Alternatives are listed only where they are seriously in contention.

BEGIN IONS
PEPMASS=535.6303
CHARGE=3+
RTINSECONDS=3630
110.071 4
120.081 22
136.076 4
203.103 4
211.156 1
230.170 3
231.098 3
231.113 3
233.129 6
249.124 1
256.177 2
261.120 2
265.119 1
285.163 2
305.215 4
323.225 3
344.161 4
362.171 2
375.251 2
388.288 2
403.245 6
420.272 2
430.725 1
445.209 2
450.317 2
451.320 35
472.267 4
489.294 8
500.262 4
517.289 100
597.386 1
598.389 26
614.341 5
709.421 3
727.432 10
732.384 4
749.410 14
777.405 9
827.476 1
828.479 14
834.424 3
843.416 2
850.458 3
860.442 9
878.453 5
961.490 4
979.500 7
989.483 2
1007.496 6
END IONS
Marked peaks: 517.289 is b4, 451.320 is y1, 598.389 is y2, 120.081 is b2-NH3++, 749.410 is a6, 828.479 is y4, 727.432 is y3, 777.405 is b6, 860.442 is b7-H2O, 489.294 is a4, 979.500 is a8, 403.245 is b3, 1007.496 is b8, 878.453 is b7, 614.341 is b5, 305.215 is cleaved tag, 500.262 is b4-NH3, 136.076 is imm. Y, 344.161 is int(PYT-H2O), 203.103 is int(TE-CO), 850.458 is a7, 709.421 is y3-H2O, 231.098 is int(TE), 256.177 is b2, 989.483 is b8-H2O, 375.251 is a3, 362.171 is int(PYT), 430.725 is b7-H2O++, 265.119 is int(YT)
Likeliest peptide: RVFNPYTEFK(+304.21)
Match probability: 99%
Modifications: a TMTpro tag on K10
Chemical formula: C70[13C]7H114N16[15N]2O19
Explained intensity: 86%
Backbone bonds with an ion: 8 of 9
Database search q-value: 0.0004
Species: Rattus norvegicus

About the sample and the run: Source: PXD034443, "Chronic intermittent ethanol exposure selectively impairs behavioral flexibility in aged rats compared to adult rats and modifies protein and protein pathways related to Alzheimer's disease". The sample material stems from Rattus norvegicus. Sample conditions: material: hippocampus; time: young adult (8 weeks old at start); tmt mix: ethanol gavage and water gavage rats; fraction: 3. The proteins underwent trypsin digestion. What were the spectra measured on? Q Exactive HF.